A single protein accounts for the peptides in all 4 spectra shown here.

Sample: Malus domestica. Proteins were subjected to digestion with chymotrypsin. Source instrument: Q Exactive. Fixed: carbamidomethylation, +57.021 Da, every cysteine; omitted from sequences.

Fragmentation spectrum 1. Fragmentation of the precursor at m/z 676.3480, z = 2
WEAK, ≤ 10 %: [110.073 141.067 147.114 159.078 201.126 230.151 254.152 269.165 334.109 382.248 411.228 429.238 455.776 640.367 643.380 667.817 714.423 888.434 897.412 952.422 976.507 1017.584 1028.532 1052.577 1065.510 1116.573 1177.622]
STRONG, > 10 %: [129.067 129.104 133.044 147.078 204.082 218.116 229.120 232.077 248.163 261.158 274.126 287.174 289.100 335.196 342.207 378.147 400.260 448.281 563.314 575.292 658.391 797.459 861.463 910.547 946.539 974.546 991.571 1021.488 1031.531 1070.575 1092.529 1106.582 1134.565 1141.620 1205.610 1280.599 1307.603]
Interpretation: GTKIKDAM(ox)ICAGA
Confidence: 99%
Ions assigned:
129.07  y2-H2O
133.04  imm C(cam)
141.07  b2-H2O
147.08  y2
159.08  b2
218.12  y3
269.17  b3-H2O
287.17  b3
289.10  int. CAG
334.11  int. DAM(ox)
378.15  y4
382.25  b4-H2O
400.26  b4
643.38  b6
714.42  b7
797.46  b8-CH4SO
861.46  b8
888.43  y9-CH4SO
910.55  b9-CH4SO
952.42  y9
974.55  b9
1065.51  y10
1070.58  b10-CH4SO
1106.58  a10
1116.57  b10-H2O
1134.57  b10
1141.62  b11-CH4SO
1177.62  a11
1205.61  b11

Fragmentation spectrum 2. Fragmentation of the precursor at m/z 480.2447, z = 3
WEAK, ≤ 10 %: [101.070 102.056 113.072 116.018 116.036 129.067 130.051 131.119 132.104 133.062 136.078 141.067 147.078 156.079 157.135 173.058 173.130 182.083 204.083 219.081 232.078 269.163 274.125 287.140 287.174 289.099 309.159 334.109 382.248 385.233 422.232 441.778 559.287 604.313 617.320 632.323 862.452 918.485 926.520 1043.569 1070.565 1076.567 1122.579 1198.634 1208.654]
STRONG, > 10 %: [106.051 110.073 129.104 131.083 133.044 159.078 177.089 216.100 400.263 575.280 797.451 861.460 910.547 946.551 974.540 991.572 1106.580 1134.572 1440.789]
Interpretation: GTKIKDAM(ox)ICAGAS
Confidence: 99%
Ions assigned:
106.05  y1
131.08  a2
133.04  imm C(cam)
141.07  b2-H2O
159.08  b2
177.09  y2
216.10  y3-H2O
269.16  b3-H2O
287.14  y4-H2O
287.17  b3
289.10  int. CAG
334.11  int. DAM(ox)
382.25  b4-H2O
400.26  b4
422.23  b8-H2O++
861.46  b8
910.55  b9-CH4SO
946.55  a9
974.54  b9
1106.58  a10
1134.57  b10
1198.63  b12-CH4SO

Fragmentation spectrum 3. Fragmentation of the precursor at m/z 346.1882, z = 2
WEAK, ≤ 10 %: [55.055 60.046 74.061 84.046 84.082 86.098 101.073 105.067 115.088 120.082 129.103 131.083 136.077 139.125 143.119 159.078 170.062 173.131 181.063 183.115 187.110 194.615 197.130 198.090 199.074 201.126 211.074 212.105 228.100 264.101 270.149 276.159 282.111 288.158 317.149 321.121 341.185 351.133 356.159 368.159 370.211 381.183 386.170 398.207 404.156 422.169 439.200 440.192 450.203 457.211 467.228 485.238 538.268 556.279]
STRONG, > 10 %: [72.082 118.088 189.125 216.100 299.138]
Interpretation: SQTVSAV
Confidence: 99%
Ions assigned:
60.05  a1
72.08  imm V
74.06  imm T
84.05  imm Q-NH3
101.07  imm Q
118.09  y1
131.08  int. SA-CO
159.08  int. SA
173.13  int. TV-CO
183.12  int. TV-H2O
187.11  int. VS
189.13  y2
198.09  b2-H2O
199.07  b2-NH3
201.13  int. TV
216.10  b2
270.15  int. TVS-H2O
276.16  y3
288.16  int. TVS
299.14  b3-H2O
317.15  b3
398.21  b4-H2O
485.24  b5-H2O
556.28  b6-H2O

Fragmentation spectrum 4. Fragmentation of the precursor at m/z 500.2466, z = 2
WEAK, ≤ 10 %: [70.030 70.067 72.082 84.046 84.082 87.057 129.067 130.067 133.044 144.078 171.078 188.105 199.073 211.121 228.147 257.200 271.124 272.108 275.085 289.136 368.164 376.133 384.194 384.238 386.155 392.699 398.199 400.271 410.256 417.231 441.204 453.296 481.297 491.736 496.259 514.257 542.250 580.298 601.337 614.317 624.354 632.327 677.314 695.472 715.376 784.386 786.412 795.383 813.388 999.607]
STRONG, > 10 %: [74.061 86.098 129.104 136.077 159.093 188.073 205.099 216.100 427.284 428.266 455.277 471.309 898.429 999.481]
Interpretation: TNCKKYW
Confidence: 99%
Ions assigned:
74.06  a1
84.08  imm K-NH3
87.06  imm N
133.04  imm C(cam)
136.08  imm Y
159.09  imm W
188.11  a2
199.07  b2-NH3
205.10  y1
216.10  b2
368.16  y2
376.13  b3
392.70  y5++
398.20  b6++
417.23  int. CKK
441.20  y6-NH3++
491.74  precursor-NH3++
496.26  y3
580.30  int. CKKY
614.32  b5-H2O
624.35  y4
632.33  b5
784.39  y5
795.38  b6
898.43  y6
999.48  precursor

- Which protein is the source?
  Chymotrypsinogen A (P00766, Bos taurus).

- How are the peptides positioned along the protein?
  SQTVSAV (115-121), TNCKKYW (166-172), GTKIKDAMICAGA (173-185), GTKIKDAMICAGAS (173-186).

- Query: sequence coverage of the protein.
  Coverage by residue: 28 of 245 (11%).